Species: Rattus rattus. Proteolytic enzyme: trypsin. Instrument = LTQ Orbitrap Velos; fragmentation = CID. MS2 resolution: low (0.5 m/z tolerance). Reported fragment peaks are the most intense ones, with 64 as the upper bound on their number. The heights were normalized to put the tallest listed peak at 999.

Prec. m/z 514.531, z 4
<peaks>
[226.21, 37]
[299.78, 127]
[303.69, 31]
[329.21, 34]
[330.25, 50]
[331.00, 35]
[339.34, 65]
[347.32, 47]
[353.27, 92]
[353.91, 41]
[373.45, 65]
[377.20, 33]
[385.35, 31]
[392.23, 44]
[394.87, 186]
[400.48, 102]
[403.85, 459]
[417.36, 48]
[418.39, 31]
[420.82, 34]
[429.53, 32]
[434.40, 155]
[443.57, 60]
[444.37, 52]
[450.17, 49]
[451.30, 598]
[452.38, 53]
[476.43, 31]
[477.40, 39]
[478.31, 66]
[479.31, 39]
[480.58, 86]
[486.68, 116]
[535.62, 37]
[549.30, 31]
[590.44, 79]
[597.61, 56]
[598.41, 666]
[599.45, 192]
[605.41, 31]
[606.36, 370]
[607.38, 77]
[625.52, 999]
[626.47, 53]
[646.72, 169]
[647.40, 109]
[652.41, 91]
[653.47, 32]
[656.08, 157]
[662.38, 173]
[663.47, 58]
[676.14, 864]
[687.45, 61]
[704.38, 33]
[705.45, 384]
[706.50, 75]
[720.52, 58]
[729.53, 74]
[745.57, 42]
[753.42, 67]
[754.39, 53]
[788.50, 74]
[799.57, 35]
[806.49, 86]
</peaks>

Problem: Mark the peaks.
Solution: y2²⁺ (299.78), b4²⁺ (353.27), b5²⁺ (403.85), b1 (434.40), y1 (451.30), b2 (549.30), y2 (598.41), b3 (606.36), b3+i (607.38), y7²⁺ (625.52), b9²⁺ (656.08), y8²⁺ (676.14), b4-H2O (687.45), b4 (705.45), b4+i (706.50), b5-H2O (788.50), b5 (806.49)

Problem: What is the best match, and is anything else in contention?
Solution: [+304.2054]-EDGVTPFM[+15.9949]IFFK[+304.2054] (99%)

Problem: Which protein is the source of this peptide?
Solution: Translationally-controlled tumor protein (Tpt1, P63029, Rattus norvegicus), residues 153 to 164 (not unique: other genes encoding it, 2).